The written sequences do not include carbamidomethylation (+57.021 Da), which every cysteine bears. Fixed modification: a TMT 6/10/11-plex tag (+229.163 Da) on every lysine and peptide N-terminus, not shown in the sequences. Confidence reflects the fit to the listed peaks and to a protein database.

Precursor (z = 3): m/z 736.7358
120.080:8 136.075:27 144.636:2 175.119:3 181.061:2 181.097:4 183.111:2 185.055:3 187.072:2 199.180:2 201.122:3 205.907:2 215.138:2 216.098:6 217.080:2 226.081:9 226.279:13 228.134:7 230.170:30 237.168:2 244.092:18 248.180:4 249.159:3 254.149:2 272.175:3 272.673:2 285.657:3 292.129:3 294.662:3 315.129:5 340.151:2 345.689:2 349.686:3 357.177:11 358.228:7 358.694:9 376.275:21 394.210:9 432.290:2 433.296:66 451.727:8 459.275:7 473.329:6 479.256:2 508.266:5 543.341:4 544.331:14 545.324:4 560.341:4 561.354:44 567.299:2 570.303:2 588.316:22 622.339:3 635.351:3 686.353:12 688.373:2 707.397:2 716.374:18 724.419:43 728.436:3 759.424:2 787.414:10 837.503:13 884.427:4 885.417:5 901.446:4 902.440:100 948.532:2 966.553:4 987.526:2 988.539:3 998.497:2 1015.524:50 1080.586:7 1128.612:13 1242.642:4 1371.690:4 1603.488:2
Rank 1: QTEQADLINELYQGK, probability 99%
Chemical formula: C91[13C]8H160N22[15N]2O32
Calculated mass: 2207.1840 Da
Mass error: +0.7 ppm
Intensity explained: 78%
Bonds covered: 14 of 14
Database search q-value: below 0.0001
Source protein: Ubiquitin carboxyl-terminal hydrolase 47 (USP47, Q96K76)
Organism: Homo sapiens
Observed mass: 2207.186 Da
Identified fragments: y1 at 376.275; y2 at 433.296; y3 at 561.354; y4 at 724.419; y5 at 837.503; y7 at 1080.586; b1 at 358.228; b2 at 459.275; b3 at 588.316; b4 at 716.374; b5 at 787.414; b6 at 902.440; b7 at 1015.524; b8 at 1128.612; b9 at 1242.642; b10 at 1371.690; y3-H2O at 543.341; y3-NH3 at 544.331; y4-NH3 at 707.397; y6-H2O at 948.532; b3-H2O at 570.303; b6-H2O at 884.427; b6-NH3 at 885.417; b7-NH3 at 998.497; a7 at 987.526; int(AD) at 187.072; int(NE-CO) at 216.098; int(NE-H2O) at 226.081; int(IN) at 228.134; int(NE) at 244.092; int(YQ) at 292.129; int(QAD) at 315.129; int(INE) at 357.177; Imm-Y at 136.075; whole tag at 230.170

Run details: Sample from Homo sapiens. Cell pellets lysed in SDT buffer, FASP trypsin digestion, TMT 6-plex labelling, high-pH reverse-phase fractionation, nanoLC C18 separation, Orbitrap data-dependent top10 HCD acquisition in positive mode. The sample: strain: SaOS-2; material: osteosarcoma cells; tmt mix: MST4 overexpression and empty vector control, three replicates each. Proteins were cut into peptides with trypsin. Which instrument and fragmentation? Orbitrap Fusion and HCD.